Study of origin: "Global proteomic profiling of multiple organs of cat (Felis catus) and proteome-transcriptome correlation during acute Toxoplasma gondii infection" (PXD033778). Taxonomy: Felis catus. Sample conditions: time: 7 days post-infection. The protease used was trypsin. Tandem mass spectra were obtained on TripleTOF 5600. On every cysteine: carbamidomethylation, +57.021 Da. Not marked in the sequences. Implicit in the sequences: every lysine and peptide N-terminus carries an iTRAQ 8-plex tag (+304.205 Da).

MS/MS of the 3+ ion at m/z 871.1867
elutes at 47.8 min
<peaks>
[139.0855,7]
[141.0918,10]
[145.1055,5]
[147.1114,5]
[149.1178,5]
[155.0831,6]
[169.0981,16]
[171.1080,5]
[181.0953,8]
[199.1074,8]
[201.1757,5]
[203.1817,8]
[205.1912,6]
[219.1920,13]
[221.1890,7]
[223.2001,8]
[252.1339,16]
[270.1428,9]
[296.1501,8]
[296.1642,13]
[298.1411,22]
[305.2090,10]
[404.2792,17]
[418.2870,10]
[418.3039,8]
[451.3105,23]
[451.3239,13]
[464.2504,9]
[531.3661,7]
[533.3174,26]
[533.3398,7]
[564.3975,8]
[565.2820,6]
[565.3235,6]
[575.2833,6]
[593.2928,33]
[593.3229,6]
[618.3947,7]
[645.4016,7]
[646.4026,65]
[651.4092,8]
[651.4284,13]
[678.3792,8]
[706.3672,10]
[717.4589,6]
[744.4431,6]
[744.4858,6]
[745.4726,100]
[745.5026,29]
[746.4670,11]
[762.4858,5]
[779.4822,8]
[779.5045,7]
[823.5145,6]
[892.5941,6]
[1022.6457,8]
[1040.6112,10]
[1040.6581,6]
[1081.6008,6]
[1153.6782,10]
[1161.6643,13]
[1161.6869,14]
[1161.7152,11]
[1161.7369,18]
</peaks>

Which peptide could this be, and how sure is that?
{"VELVPPTPAEIPTAIQSLK": "99%"}

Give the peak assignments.
TPA-H2O internal (252.1339), TPA internal (270.1428), tag ion (305.2090), b1 (404.2792), y1 (451.3239), PPTPA internal (464.2504), b2 (533.3174), y2 (564.3975), PPTPAE internal (593.2928), b3 (646.4026), y3 (651.4284), b4 (745.4726), y4 (779.4822), b7 (1040.6112), y8 (1161.7152)

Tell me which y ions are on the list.
y1, y2, y3, y4 and y8.

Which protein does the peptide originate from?
ATP synthase subunit g, mitochondrial (ATP5MG, A0ABI8A946), residues 36 to 54.